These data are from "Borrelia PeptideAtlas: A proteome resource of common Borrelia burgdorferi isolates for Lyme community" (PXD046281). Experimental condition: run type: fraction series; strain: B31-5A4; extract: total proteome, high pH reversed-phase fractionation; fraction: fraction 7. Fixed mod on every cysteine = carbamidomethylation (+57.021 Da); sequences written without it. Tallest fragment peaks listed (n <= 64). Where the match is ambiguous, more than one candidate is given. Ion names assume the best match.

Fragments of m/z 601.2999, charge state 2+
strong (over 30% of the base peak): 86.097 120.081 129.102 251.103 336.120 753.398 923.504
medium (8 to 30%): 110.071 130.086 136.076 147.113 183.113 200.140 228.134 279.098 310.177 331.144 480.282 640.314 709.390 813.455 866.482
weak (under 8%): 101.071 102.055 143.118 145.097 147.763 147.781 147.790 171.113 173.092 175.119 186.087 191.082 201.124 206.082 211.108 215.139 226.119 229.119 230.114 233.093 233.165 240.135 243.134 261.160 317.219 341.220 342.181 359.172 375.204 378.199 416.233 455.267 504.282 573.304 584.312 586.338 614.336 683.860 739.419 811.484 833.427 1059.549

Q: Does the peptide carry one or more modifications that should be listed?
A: The answer is no.

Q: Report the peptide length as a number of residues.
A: The peptide has 10 residues.

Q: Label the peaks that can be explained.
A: 86.097 (immonium L/I), 129.102 (y1-H2O), 130.086 (y1-NH3), 136.076 (immonium Y), 143.118 (int(GL-CO)), 147.113 (y1), 171.113 (int(GL)), 251.103 (a2), 279.098 (b2), 310.177 (y2), 331.144 (int(LCG)), 336.120 (b3), 480.282 (y4), 640.314 (y5), 753.398 (y6), 866.482 (y7), 923.504 (y8)

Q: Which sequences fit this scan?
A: DYGLLCGLYK (prob. 0.99)

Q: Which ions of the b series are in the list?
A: b2 and b3.

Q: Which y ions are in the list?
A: y1, y2, y4, y5, y6, y7 and y8.